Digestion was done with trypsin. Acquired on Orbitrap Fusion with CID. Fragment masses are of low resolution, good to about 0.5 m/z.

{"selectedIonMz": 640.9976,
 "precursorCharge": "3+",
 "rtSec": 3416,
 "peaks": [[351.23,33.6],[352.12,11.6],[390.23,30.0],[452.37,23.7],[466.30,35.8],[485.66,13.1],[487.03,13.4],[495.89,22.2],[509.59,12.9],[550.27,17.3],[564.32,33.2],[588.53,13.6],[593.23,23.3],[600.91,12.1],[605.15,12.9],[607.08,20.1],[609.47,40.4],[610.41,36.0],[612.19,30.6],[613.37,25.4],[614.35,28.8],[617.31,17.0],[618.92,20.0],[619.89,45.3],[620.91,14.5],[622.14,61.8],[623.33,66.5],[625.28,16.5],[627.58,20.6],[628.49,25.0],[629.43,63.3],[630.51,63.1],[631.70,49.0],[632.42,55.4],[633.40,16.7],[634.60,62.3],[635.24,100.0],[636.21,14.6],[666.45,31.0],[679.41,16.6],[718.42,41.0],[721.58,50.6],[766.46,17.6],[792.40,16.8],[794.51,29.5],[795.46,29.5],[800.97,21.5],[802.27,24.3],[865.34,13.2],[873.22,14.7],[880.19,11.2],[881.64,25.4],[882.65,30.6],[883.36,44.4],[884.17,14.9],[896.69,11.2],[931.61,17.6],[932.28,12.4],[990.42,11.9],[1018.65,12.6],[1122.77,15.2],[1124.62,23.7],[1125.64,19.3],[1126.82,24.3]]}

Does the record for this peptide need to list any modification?
Yes. Reportable: a TMTpro tag on the N-terminus.

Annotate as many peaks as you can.
666.45 (y5) | 794.51 (y6) | 931.61 (y7) | 466.30 (y7^2) | 1018.65 (y8) | 622.14 (y10^2) | 679.41 (b4) | 766.46 (b5) | 452.37 (b6^2) | 990.42 (b7) | 495.89 (b7^2) | 628.49 (b9^2) | 792.40 (b12^2) | 564.32 (a3 or b8^2) | 635.24 (precursor-H2O^3)

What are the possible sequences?
[TMTpro]-SSLSSHSHQSQIYR (98%)